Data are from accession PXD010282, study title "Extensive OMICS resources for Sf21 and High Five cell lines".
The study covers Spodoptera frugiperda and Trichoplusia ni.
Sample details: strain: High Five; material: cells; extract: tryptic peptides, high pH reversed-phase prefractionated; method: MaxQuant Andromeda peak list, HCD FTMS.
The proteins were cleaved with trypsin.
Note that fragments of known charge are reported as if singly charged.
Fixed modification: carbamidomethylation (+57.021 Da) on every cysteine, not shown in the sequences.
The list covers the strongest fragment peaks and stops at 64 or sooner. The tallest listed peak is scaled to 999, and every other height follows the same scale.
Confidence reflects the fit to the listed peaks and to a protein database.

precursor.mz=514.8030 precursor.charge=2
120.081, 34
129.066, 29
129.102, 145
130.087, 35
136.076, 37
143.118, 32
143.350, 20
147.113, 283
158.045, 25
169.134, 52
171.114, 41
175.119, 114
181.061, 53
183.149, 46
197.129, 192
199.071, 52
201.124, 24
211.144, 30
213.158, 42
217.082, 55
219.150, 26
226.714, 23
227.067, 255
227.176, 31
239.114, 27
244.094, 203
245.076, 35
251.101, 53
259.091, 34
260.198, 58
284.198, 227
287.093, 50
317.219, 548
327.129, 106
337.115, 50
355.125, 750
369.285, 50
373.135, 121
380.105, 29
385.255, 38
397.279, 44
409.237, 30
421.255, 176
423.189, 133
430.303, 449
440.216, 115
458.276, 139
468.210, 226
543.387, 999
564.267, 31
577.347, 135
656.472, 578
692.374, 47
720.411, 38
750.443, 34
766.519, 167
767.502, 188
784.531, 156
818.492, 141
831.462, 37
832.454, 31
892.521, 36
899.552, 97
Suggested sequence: EDQILLGLK
Probability correct: 0.99
Alternatives: none
Elemental formula: C46H81N11O15
Monoisotopic mass: 1027.5914 Da
Mass error: +0.1 ppm
Matched intensity: 69%
Bonds covered: 8 of 8
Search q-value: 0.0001
Neutral mass: 1027.591 Da
Peak annotations: y_1-18 at 129.102, y_1-17 at 130.087, int(LG-28) at 143.118, y_1 at 147.113, int(LG) at 171.114, a_2 at 217.082, b_2-18 at 227.067, int(IL) at 227.176, int(DQ) at 244.094, b_2 at 245.076, y_2 at 260.198, int(LLG) at 284.198, y_3 at 317.219, b_3-18 at 355.125, b_3 at 373.135, int(ILLG) at 397.279, y_4 at 430.303, b_4-18 at 468.210, y_5 at 543.387, y_6 at 656.472, y_7-17 at 767.502, y_7 at 784.531, y_8 at 899.552